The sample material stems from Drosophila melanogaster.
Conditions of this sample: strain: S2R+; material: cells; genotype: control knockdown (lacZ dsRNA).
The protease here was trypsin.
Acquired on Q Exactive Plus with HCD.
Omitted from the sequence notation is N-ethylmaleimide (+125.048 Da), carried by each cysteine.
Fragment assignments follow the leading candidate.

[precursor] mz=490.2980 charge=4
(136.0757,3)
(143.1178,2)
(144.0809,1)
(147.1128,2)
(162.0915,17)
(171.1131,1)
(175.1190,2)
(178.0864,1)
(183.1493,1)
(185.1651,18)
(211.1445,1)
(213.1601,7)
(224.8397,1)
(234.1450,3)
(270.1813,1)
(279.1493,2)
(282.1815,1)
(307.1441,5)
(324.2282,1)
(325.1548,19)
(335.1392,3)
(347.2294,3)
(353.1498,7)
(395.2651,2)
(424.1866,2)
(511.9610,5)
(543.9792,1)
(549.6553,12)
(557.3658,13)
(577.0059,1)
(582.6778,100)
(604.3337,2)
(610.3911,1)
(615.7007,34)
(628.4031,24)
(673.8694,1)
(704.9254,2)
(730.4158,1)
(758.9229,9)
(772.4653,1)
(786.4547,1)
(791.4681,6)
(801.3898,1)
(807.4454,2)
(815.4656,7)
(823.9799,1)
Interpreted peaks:
mz,ion
175.1190,y1 +R
604.3337,y9^2
511.9610,y12^3 +GIR
823.9799,y13^2 +L
549.6553,y13^3
582.6778,y14^3 +V
615.7007,y15^3 +V
213.1601,b2 +LV
673.8694,y10-NH3^2
730.4158,y11-NH3^2
758.9229,y12-NH3^2
815.4656,y13-NH3^2
185.1651,a2
143.1178,int(LG-CO)
171.1131,int(LG)
270.1813,int(VLG)
136.0757,immonium Y
Top candidate: LVVLGIRPFRLEVQYR (confidence 0.90)
Mods: none; Chemical formula: C92H152N26O21; Error: +0.2 ppm; Explained intensity: 62%; Bonds covered: 6 of 15; Protein's organism: Drosophila melanogaster; Measured neutral mass: 1957.163 Da; Residues the ladder does not order: G5-R7, P8-Y15